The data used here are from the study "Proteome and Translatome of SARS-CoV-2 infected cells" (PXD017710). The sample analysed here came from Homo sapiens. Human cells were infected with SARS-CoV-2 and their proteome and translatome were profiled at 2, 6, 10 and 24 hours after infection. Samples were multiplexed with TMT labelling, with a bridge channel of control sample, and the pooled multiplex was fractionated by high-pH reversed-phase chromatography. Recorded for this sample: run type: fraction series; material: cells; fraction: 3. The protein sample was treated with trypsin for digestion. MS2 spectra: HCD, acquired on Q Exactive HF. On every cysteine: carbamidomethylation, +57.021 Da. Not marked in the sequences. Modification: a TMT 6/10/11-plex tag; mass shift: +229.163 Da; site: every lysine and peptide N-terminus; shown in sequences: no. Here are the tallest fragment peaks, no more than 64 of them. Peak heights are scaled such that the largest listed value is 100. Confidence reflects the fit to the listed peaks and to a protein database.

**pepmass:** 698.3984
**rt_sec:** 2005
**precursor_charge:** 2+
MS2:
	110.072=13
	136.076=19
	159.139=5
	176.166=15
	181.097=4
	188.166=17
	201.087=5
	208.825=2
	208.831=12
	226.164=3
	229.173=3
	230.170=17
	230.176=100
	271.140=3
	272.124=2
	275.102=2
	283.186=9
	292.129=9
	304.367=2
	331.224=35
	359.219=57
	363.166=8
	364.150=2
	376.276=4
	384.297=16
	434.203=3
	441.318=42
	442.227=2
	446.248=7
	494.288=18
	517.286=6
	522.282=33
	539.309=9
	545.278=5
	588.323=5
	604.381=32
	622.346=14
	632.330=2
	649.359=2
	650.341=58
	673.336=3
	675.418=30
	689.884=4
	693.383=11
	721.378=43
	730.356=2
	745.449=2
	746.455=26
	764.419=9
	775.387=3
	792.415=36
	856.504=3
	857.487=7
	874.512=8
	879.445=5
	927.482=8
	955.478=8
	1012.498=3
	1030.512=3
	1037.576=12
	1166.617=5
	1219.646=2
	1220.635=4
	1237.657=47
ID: EYQQELK (75%)
Identified fragments: 650.341 -> b_3 | 359.219 -> b_1 | 331.224 -> a_1 | 522.282 -> b_2 | 746.455 -> y_4 | 136.076 -> Imm-Y | 494.288 -> a_2 | 230.170 -> intact tag | 622.346 -> a_3 | 1037.576 -> y_6 | 874.512 -> y_5 | 857.487 -> y_5-NH3 | 376.276 -> y_1 | 689.884 -> precursor-NH3²⁺ | 856.504 -> y_5-H2O | 632.330 -> b_3-H2O